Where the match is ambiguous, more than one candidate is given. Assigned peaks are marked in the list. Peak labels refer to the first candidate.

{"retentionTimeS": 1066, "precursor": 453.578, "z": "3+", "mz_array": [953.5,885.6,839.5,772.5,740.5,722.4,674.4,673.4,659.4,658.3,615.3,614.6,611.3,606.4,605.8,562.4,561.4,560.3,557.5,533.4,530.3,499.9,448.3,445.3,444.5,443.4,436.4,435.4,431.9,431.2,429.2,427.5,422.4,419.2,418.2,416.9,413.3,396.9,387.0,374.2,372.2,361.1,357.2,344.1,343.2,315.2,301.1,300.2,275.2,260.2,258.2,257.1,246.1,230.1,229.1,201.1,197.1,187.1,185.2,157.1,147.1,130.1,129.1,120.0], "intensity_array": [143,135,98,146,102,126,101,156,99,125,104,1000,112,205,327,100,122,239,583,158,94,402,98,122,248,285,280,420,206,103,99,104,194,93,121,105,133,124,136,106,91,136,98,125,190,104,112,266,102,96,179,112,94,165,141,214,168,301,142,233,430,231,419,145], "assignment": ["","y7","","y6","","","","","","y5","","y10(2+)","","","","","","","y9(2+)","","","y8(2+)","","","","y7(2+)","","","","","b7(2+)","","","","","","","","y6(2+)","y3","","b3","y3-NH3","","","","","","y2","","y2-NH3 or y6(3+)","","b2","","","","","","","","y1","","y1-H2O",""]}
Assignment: MNDLLNRQVQK (prob. 0.99)
Modifications: none | Elemental formula: C56H99N19O18S | Theoretical neutral mass: 1357.7136 Da | Share of listed intensity explained: 37% | Backbone bonds with an ion: 10 of 10 | Protein: Ferritin (Ccel_0043, B8I3V4) | Protein's organism: Ruminiclostridium cellulolyticum | Neutral mass: 1357.712 Da | Order not shown by the fragments: none

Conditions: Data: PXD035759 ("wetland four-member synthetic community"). The sample: organism: Ruminiclostridium cellulolyticum + Desulfovibrio vulgaris + Methanospirillum hungatei + Methanosaeta concilii; strain: H10 + Hildenborough + JF-1 + GP6; material: cells (quad-culture cell pellet); medium: modified VM medium with 10 g/L cellulose. Proteins were proteolysed with trypsin. Instrument: LTQ Orbitrap Elite; fragmentation: HCD. MS2 resolution: low (0.5 m/z tolerance).